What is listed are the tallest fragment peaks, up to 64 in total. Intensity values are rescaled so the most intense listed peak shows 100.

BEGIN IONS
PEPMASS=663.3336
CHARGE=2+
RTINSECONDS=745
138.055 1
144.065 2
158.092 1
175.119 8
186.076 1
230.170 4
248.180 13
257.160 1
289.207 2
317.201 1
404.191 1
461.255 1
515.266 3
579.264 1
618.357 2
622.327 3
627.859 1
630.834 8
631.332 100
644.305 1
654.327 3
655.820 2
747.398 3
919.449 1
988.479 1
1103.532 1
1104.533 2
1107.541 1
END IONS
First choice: [TMT6plex]-SM[Oxidation]DEVSSAVR (90%)
PTMs: a TMT 6/10/11-plex tag on the N-terminus and oxidation on M2
Elemental formula: C50[13C]4H93N14[15N]O21S
Calculated mass: 1324.6496 Da
Matched intensity: 78%
Backbone bonds with an ion: 4 of 9
Observed mass: 1324.653 Da
Ion assignments: 175.119 y1; 618.357 y6; 747.398 y7; 317.201 b1; 579.264 b3; 158.092 y1-17; 257.160 y2-17; 515.266 b3-64; 644.305 b4-64; 988.479 b8-64; 289.207 a1; 631.332 parent-64^2; 654.327 parent-18^2; 230.170 intact tag

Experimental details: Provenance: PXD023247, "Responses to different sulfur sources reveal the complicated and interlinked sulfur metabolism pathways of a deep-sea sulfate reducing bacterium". Derived from Oceanidesulfovibrio marinus. Sample details: run type: fraction series; strain: CS1; material: cells. Enzyme used for proteolysis: trypsin. Acquisition details: instrument Q Exactive Plus, fragmentation HCD.